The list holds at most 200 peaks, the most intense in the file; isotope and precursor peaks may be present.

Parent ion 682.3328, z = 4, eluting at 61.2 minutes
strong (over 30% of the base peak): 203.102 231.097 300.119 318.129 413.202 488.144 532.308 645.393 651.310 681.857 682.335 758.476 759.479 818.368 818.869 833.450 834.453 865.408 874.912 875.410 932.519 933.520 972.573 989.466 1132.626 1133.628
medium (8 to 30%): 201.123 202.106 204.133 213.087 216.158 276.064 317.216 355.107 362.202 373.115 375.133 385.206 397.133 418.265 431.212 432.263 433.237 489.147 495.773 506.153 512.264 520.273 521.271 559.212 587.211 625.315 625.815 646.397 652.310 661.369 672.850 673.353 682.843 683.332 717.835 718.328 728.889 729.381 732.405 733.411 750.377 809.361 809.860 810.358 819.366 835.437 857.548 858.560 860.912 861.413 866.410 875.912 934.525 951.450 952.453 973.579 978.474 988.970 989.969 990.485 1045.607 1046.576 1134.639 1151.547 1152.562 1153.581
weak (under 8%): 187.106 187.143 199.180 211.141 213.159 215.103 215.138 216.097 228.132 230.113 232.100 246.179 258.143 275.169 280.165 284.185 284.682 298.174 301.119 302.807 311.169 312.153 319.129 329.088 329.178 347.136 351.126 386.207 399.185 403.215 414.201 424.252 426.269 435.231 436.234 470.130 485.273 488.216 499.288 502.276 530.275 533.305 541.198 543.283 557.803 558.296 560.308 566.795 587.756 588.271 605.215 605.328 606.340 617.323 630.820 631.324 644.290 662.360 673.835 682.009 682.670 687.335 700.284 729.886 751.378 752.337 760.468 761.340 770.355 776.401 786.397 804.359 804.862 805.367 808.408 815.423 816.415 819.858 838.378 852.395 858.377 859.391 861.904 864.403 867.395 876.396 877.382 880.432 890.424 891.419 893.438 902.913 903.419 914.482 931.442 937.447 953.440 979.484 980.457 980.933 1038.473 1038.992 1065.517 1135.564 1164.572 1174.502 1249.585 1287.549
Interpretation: ATMTQTEHHHLFSNILDVMSASQK
Confidence: high
Modified residues: none
Protein: Rho guanine nucleotide exchange factor 16 (Arhgef16, Q3U5C8)
Organism: Mus musculus
Stretches of unproven order: A1-M3, T4-H10, Q23-K24
Peak assignments:
ion	m/z
y2	275.169
y3	362.202
y4	433.237
y5	520.273
y6	651.310
y7	750.377
y8	865.408
y9	978.474
y21³⁺	808.408
b10	1174.502
b10²⁺	587.756
b11²⁺	644.290
b12²⁺	717.835
b13²⁺	761.340
b14²⁺	818.368
b15²⁺	874.912
b16²⁺	931.442
b17²⁺	988.970
y2-NH3	258.143
y20-H2O²⁺	1152.562
b13-H2O²⁺	752.337
b14-H2O²⁺	809.361
b17-NH3²⁺	980.457
y5+i	521.271
y6+i	652.310
y7+i	751.378
b14-H2O²⁺+i	809.860
b14-H2O²⁺+2i	810.358
b14²⁺+i	818.869
b14²⁺+2i	819.366
y8+i	866.410
b15²⁺+i	875.410
b15²⁺+2i	875.912
y9+i	979.484
b17²⁺+i	989.466
b17²⁺+2i	989.969
Another precursor seems to contribute: ETC[Carbamidomethyl]DVIINTLGK, 2+, precursor 681.85. Ions: y2 204.133, b2 231.097, y3 317.216, y4 418.265, b4 506.153, y5 532.308, y6 645.393, y7 758.476, y9 972.573

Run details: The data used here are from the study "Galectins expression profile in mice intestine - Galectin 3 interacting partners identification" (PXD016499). Sample from Mus musculus. Recorded for this sample: strain: C57BL/6; material: jejunum enterocytes. Proteolysis: trypsin. Fragmentation method: HCD.